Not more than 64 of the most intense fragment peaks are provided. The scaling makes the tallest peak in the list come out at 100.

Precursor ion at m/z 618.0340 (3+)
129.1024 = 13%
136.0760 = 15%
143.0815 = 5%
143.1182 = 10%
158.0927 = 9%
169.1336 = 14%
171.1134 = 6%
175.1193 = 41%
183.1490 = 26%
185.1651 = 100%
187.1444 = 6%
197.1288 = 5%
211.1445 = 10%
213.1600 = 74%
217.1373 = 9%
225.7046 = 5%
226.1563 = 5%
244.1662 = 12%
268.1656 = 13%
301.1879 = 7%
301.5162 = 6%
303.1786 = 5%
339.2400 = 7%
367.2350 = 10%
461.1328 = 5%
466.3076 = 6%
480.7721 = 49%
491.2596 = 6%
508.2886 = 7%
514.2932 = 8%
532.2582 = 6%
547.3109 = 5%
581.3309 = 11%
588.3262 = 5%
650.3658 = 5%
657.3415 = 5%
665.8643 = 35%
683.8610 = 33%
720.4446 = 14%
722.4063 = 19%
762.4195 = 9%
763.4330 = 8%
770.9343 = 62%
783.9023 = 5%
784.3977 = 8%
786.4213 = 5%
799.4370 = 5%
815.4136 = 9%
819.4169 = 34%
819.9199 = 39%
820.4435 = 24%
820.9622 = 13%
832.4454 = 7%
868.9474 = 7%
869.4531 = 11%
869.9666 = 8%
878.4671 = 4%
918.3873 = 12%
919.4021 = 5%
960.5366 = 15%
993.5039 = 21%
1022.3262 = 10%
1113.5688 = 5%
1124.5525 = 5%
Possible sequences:
  LVVPLGVVDKPFEQRR | high
PTMs: none
Precursor mass error: +3.8 ppm
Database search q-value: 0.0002
Protein's organism: Streptomyces peucetius
Observed mass: 1851.080 Da
Stretches of unproven order: L1-V2, G6-D9, P11-F12, E13-R15
What each peak is: internal LG-CO = 143.1182, y1-NH3 = 158.0927, internal VP-CO = 169.1336, internal LG = 171.1134, y1 = 175.1193, internal PL-CO = 183.1490, a2 = 185.1651, internal VP = 197.1288, internal PL = 211.1445, b2 = 213.1600, internal KP = 226.1563, internal PLG = 268.1656, internal VPLG = 367.2350, y7(2+) = 480.7721, y13(3+) = 514.2932, y14(3+) = 547.3109, internal PLGVVD = 581.3309, y4 = 588.3262, y11(2+) = 665.8643, y12(2+) = 722.4063, y13-NH3(2+) = 762.4195, y13(2+) = 770.9343, y6-NH3 = 815.4136, y6 = 832.4454, y7 = 960.5366

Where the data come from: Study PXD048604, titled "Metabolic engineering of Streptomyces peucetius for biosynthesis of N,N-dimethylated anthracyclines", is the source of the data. Derived from Streptomyces peucetius subsp. caesius. Enzyme: trypsin. The fragmentation method was HCD, and the measurements were made on Q Exactive HF.